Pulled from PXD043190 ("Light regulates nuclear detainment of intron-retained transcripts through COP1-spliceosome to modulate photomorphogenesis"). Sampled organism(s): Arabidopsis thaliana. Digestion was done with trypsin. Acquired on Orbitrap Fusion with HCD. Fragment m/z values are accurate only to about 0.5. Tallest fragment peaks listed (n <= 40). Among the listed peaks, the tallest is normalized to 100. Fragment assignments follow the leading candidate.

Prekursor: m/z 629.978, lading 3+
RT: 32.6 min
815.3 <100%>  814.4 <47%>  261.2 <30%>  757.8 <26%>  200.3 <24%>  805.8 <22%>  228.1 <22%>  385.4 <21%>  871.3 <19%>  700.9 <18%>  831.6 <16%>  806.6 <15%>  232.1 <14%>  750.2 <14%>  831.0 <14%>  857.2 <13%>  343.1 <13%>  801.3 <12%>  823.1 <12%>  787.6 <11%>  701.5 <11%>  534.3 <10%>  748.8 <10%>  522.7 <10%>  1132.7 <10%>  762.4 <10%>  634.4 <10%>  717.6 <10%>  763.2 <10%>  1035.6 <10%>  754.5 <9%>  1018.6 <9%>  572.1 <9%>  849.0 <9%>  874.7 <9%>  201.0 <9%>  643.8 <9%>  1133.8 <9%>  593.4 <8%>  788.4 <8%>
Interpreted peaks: 814.4 b16^2 | 261.2 y2 | 228.1 b2 | 871.3 b17^2 | 750.2 b15^2 | 831.0 y16^2 | 343.1 b3 | 787.6 b7 | 1018.6 b10 | 593.4 b5
Ranked matches:
* NIDLHGHSSGPKPSAELE [high, 99%]
Calculated mass: 1886.9123 Da
Cleavages seen: 8 of 17
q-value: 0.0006